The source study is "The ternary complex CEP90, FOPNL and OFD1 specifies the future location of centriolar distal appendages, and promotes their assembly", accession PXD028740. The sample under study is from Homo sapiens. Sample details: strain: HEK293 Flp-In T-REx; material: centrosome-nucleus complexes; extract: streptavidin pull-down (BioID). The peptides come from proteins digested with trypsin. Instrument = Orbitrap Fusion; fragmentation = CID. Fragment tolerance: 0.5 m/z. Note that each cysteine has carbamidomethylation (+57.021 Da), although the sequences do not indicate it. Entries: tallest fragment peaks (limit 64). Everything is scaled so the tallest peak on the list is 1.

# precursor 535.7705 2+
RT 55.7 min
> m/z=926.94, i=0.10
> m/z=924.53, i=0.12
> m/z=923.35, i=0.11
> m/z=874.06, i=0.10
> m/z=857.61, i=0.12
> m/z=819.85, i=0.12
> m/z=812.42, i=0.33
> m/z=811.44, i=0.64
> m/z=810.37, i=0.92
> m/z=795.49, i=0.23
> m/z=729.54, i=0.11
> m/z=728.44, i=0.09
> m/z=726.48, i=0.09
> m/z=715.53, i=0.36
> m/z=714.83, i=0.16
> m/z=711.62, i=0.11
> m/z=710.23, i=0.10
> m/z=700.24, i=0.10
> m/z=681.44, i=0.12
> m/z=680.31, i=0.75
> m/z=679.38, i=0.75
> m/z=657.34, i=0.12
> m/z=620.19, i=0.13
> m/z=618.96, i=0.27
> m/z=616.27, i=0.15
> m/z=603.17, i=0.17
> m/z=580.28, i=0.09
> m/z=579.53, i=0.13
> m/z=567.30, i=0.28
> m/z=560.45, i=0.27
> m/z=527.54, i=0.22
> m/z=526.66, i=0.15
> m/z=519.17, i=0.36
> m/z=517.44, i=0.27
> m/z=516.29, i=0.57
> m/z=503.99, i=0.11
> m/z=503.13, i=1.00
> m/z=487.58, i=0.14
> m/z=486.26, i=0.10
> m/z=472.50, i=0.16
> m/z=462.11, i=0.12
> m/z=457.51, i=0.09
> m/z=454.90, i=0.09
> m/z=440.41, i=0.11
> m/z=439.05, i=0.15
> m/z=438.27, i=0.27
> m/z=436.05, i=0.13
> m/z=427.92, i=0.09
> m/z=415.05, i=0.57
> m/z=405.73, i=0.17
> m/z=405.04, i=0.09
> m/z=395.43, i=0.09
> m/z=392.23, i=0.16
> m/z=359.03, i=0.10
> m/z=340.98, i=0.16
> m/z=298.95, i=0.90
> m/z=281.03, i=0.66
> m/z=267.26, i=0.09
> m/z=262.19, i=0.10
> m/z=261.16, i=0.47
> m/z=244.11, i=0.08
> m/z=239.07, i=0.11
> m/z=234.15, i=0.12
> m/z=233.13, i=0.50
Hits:
1) FLMYGSKPQ	99%
PTMs: none
Monoisotopic mass: 1069.5267 Da
Mass error: -0.2 ppm
Backbone bonds with an ion: 6 of 8
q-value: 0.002
Protein: Pumilio homolog 3 (PUM3, Q15397)
Species: Homo sapiens
Cleavage: one end was not made by the enzyme
Fragment annotation:
ion	m/z
a2	233.13
y2	244.11
b2	261.16
b3	392.23
y5	516.29
y6	679.38
y7	810.37
y8	923.35
b8	924.53